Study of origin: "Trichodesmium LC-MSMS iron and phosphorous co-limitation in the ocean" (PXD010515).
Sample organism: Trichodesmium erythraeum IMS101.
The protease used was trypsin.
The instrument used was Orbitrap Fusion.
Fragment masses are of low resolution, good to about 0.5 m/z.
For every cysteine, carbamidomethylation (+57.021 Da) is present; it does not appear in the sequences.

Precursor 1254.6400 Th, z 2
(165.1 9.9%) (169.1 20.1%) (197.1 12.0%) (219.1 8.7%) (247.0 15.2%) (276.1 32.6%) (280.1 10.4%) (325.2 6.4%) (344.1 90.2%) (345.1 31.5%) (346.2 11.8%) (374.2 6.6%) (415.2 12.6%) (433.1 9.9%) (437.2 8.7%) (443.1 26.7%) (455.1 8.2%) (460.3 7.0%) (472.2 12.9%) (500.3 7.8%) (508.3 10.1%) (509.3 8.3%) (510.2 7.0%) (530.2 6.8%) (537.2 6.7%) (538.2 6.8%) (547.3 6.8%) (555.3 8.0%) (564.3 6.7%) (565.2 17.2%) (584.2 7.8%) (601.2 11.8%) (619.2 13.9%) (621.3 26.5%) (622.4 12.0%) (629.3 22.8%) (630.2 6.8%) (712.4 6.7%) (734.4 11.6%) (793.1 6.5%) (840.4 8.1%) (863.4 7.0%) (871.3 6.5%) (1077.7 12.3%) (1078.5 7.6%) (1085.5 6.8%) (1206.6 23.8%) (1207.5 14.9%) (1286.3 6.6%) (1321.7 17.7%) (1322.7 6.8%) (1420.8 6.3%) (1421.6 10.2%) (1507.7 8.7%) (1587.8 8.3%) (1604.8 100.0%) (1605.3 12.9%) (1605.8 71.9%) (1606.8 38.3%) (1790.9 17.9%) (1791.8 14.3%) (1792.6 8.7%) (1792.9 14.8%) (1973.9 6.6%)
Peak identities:
- 508.3: y4
- 621.3: y5
- 734.4: y6
- 863.4: y7
- 1077.7: y9
- 1206.6: y10
- 1321.7: y11
- 1420.8: y12
- 1507.7: y13
- 1604.8: y14
- 1790.9: y16
- 276.1: b2
- 472.2: b4
- 619.2: b5
- 1587.8: y14-NH3
- 455.1: b4-NH3
- 601.2: b5-H2O
- 622.4: y5+i
- 1078.5: y9+i
- 1207.5: y10+i
- 1322.7: y11+i
- 1791.8: y16+i
Best hit: FQPVM[Oxidation]VGEPSVDETIEILYGLR, 99%
Molecular formula: C113H178N26O36S
Monoisotopic mass: 2507.2618 Da
Precursor mass error: +1.5 ppm
Explained intensity: 39%
Protein's organism: Trichodesmium erythraeum
Precursor neutral mass: 2507.265 Da
Residues whose order the peaks leave open: F1-Q2, P3-V4, G7-E8, T14-I15, Y19-R22